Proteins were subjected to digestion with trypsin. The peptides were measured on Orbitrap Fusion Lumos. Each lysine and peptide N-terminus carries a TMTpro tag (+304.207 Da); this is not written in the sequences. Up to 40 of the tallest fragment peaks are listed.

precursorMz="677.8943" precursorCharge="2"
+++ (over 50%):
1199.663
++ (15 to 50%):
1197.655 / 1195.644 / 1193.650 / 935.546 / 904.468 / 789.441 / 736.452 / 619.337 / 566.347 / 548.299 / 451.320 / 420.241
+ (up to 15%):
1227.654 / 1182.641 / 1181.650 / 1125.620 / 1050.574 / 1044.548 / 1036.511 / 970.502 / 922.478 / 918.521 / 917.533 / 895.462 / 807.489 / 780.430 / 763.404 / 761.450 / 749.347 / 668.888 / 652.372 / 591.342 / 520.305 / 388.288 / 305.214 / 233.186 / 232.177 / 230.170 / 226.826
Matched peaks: [(451.320, "y_1"), (566.347, "y_2"), (736.452, "y_4"), (807.489, "y_5"), (935.546, "y_6"), (420.241, "b_1"), (548.299, "b_2"), (619.337, "b_3"), (789.441, "b_5"), (904.468, "b_6"), (917.533, "y_6-18"), (918.521, "y_6-17"), (520.305, "a_2"), (591.342, "a_3"), (761.450, "a_5"), (668.888, "precursor-18^2"), (305.214, "tag ion")]
Proposed peptide: DQAGIDK
Estimated probability: 98%
Competing matches: none in contention
Mods: only the fixed ones | Calculated mass: 1353.7749 Da | Error: -0.6 ppm | Explained intensity: 48% | Backbone bonds with an ion: 5 of 6 | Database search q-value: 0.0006 | Observed mass: 1353.774 Da | Order not shown by the fragments: G4-I5